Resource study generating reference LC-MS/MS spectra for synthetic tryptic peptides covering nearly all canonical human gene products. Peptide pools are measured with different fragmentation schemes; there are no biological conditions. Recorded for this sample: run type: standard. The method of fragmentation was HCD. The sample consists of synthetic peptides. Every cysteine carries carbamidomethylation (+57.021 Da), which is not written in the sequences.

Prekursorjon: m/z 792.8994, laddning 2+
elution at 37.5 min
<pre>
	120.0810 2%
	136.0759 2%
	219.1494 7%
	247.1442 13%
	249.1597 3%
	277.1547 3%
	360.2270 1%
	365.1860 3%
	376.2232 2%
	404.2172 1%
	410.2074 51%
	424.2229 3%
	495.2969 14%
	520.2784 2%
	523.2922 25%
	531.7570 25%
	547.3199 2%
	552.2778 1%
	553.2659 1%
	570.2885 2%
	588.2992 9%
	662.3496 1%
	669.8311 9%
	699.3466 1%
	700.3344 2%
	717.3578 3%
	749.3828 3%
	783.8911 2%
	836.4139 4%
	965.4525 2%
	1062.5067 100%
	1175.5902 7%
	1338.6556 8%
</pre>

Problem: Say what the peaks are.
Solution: y5 at 547.32, y6 +D at 662.35, y9 +ESS at 965.45, y10 +P at 1062.51, y10(2+) at 531.76, y11 +L at 1175.59, y11(2+) at 588.30, y12 +Y at 1338.66, y12(2+) at 669.83, b2 +FV at 247.14, b3 +Y at 410.21, b4 +L at 523.29, b6 +PE at 749.38, b7 +S at 836.41, a2 at 219.15, a4 at 495.30, prec-H2O(2+) at 783.89, int(YL-CO) at 249.16, int(YL) at 277.15, int(VYL) at 376.22, Imm-F at 120.08, Imm-Y at 136.08

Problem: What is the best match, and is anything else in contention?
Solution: FVYLPESSDSATLR - almost certain

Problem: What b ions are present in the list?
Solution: b2, b3, b4, b6 and b7.

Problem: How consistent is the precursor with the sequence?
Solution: We calculate m/z 792.8988, so the error is +0.7 ppm.

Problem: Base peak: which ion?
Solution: Peak m/z 1062.5067 -> y10: the last 10 residues (PESSDSATLR), charge 1+.

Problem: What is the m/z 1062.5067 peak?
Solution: It is y10 at m/z 1062.5067: the last 10 residues (PESSDSATLR), charge 1+.